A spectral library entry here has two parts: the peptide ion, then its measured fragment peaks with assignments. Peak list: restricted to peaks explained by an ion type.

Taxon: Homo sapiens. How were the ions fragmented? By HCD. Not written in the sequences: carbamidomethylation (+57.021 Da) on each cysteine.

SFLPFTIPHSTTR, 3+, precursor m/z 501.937
110.072 20 Imm-H
120.081 79 Imm-F
158.093 4 y1-NH3+
175.119 23 y1+
183.149 10 LP-CO internal
187.144 9 TI-CO internal
207.113 100 a2+
211.144 5 LP internal
215.139 5 TI internal
217.134 30 PF-CO internal
233.165 25 FL-CO internal
235.107 47 b2+
245.129 25 PF internal
249.124 8 FT internal
261.160 13 FL internal
301.156 7 y5++
328.166 22 PFT-H2O internal
346.176 29 PFT internal
349.683 23 y6++
386.209 10 y10+++
406.229 5 y7++
464.246 10 y4+
530.285 5 y9++
601.304 7 y5+
681.336 6 y6-NH3+
698.358 87 y6+
811.436 7 y7+
912.492 18 y8+
1059.567 9 y9+
Assignment confidence: 99%

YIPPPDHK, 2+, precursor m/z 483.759
110.072 5 Imm-H
129.103 7 y1-H2O+
130.087 3 y1-NH3+
136.076 58 Imm-Y
147.113 6 y1+
167.119 3 PP-CO internal
195.114 7 PP internal
249.161 92 a2+
253.093 1 DH internal
266.162 14 y2-H2O+
277.156 11 b2+
284.173 33 y2+
288.152 18 y5-H2O++
297.157 16 y5++
310.141 13 PPD internal
336.678 39 y6-H2O++
345.684 74 y6++
350.147 5 PDH internal
381.189 1 y3-H2O+
399.200 2 y3+
407.194 41 PPPD internal
447.200 8 PPDH internal
478.242 11 y4-H2O+
496.254 25 y4+
544.254 14 PPPDH internal
575.296 20 y5-H2O+
593.307 69 y5+
672.349 11 y6-H2O+
690.360 100 y6+
Assignment confidence: 99%

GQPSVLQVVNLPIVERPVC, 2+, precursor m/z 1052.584
101.071 5 Imm-Q
167.081 14 PS-H2O internal
169.060 8 b2-NH3+
169.134 7 PV-CO internal
183.149 11 LP-CO internal
185.092 19 PS internal
186.087 23 b2+
197.129 8 PV internal
211.144 12 LP internal
226.119 6 QP internal
228.134 9 QV internal
242.150 16 LQ internal
266.150 41 PSV-H2O internal
284.161 30 PSV internal
341.218 16 VLQ internal
375.169 7 y3+
397.245 14 PSVL internal
451.230 10 b5-H2O+
469.240 8 b5+
525.303 24 PSVLQ internal
531.270 15 y4+
582.325 7 b6+
595.355 7 PIVER internal
624.373 14 PSVLQV internal
660.313 10 y5+
710.384 7 b7+
759.374 12 y6+
969.519 100 y8+
1082.605 23 y9+
1196.640 54 y10+
1295.710 73 y11+
1394.779 36 y12+
1505.827 8 y13-NH3+
1522.840 25 y13+
1635.926 24 y14+
Assignment confidence: 99%

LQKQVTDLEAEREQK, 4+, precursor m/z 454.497
101.071 18 Imm-Q
102.055 19 Imm-E
129.102 100 y1-H2O+
130.086 14 y1-NH3+
147.112 14 y1+
225.123 5 b2-NH3+
242.149 10 b2+
257.160 11 y2-H2O+
258.143 9 y2-NH3+
380.701 8 y6++
436.216 9 y7-H2O++
445.221 8 y7++
498.304 11 b4+
501.764 18 y8++
559.278 16 y9++
560.314 7 y4+
609.800 14 y10++
659.331 5 y11++
689.356 13 y5+
714.358 5 y12-H2O++
714.848 7 y12-NH3++
743.360 10 y6-NH3+
760.393 40 y6+
871.429 6 y7-H2O+
889.436 33 y7+
1002.522 9 y8+
Assignment confidence: 99%